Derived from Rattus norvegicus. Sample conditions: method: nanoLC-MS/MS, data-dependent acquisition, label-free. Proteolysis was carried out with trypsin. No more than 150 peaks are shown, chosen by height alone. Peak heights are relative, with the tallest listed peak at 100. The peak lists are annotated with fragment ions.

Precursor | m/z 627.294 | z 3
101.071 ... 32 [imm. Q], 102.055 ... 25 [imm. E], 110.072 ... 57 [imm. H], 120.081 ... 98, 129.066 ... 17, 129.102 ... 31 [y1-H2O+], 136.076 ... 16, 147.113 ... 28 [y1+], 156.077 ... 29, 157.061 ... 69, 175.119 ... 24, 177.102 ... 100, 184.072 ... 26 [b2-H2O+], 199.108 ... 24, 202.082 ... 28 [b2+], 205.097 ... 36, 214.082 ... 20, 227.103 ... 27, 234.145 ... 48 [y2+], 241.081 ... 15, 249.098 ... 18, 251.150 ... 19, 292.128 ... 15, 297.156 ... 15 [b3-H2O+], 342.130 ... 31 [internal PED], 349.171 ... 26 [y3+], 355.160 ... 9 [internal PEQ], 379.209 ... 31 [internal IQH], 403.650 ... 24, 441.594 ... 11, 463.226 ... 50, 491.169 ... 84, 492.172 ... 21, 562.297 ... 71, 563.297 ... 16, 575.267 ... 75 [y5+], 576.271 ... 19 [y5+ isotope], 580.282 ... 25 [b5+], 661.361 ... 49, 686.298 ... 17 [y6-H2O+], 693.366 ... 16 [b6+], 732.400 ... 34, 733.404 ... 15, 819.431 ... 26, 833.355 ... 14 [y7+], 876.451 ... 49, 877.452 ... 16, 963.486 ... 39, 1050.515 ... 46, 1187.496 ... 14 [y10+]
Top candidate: (cam)-GSIQHLPEQEEPEDSK [likely]